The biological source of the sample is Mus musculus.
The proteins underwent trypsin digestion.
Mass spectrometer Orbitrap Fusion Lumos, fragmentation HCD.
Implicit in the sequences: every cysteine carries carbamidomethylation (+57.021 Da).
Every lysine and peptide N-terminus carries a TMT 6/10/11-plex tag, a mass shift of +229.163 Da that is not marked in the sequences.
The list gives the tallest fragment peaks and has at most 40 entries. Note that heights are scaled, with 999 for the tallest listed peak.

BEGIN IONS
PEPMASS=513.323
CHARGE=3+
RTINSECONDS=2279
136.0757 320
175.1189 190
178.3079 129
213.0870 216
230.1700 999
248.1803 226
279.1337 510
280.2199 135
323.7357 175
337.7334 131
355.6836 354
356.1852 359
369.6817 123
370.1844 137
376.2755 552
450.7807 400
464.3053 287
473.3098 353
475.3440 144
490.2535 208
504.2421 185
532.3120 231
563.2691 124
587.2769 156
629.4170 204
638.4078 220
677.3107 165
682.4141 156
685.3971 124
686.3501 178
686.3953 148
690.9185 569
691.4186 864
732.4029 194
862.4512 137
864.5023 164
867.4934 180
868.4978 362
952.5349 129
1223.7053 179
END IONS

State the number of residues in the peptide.
7 residues.

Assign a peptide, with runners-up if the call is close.
KSPEYVK (very strong)

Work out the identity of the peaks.
cleaved tag at 230.1700 | y1 at 376.2755 | b4++ at 450.7807 | immonium Y at 136.0757 | b5++ at 532.3120 | y3 at 638.4078 | y5 at 864.5023 | y2 at 475.3440 | b2++ at 337.7334

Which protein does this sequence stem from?
Unconventional myosin-VI (Myo6, Q64331), residues 296 to 302.